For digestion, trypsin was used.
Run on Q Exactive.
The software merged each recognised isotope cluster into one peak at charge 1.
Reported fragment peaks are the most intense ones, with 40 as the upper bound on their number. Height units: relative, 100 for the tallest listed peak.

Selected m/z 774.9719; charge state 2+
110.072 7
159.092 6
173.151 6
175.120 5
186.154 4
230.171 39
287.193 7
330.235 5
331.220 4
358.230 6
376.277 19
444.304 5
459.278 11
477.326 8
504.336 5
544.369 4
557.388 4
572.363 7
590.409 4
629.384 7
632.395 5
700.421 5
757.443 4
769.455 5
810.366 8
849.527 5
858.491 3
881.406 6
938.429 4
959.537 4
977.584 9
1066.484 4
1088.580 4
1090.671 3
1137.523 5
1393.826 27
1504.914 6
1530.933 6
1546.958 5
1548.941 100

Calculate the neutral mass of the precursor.
Evaluating 2 × (m/z − 1.00728) gives 1547.929 Da.

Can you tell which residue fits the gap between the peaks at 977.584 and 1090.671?
The two peaks differ by 113.087; this matches leucine or isoleucine (L/I), residue mass 113.084.

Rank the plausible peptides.
[+229.1629]-GATLGAGTTLTK[+229.1629]
Match probability: 0.99
Alternative assignments: none

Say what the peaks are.
1548.941 prec; 230.171 intact tag; 376.277 y_1; 459.278 b_3; 977.584 y_8; 477.326 y_2; 572.363 b_4; 629.384 b_5; 287.193 b_1; 358.230 b_2; 849.527 y_6; 700.421 b_6; 330.235 a_2; 590.409 y_3; 544.369 a_4; 757.443 b_7; 959.537 b_9; 1090.671 y_9; 858.491 b_8

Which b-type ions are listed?
b1, b2, b3, b4, b5, b6, b7, b8 and b9.